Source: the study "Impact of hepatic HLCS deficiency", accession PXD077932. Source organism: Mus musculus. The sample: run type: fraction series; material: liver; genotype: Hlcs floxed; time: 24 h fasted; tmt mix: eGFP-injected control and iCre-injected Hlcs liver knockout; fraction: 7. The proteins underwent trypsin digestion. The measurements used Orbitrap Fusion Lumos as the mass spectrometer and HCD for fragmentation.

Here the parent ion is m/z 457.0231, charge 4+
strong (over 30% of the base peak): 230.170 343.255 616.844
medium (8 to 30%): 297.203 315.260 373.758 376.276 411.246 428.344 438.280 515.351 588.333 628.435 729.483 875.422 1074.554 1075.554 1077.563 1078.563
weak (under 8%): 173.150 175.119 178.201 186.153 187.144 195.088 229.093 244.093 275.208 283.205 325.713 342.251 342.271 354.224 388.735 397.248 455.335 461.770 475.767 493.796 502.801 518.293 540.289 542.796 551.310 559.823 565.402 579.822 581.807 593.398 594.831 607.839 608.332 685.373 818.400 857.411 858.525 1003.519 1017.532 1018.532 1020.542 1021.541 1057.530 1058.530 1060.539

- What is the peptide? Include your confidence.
  (tmt)-LIHGGNEETLRK(tmt)
Certainty: secure, 99%

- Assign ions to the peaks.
    376.276 y1 +K(tmt)
  373.758 y4^2 +TLR
  438.280 y5^2 +E
  502.801 y6^2 +E
  559.823 y7^2 +N
  588.333 y8^2 +G
  616.844 y9^2 +G
  685.373 y10^2 +H
  343.255 b1 +(tmt)-L
  593.398 b3 +IH
  297.203 b3^2
  325.713 b4^2 +G
  354.224 b5^2 +G
  411.246 b6^2 +N
  475.767 b7^2 +E
  540.289 b8^2 +E
  515.351 y2-NH3
  628.435 y3-NH3
  729.483 y4-NH3
  858.525 y5-NH3
  493.796 y6-H2O^2
  551.310 y7-NH3^2
  579.822 y8-NH3^2
  607.839 y9-H2O^2
  608.332 y9-NH3^2
  581.807 b9-H2O^2
  315.260 a1
  428.344 a2
  565.402 a3
  195.088 HG internal
  229.093 GGN internal
  244.093 NE internal
  230.170 intact tag

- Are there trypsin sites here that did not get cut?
  1, namely after R11.

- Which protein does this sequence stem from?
  Carnitine O-palmitoyltransferase 2, mitochondrial (Cpt2, P52825), residues 306 to 317.

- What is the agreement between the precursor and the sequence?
  The deviation from the calculated m/z of 457.0229 is +0.5 ppm.

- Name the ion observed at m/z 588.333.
  The identity of the m/z 588.333 peak is y8^2: the last 8 residues (GNEETLRK), charge 2+.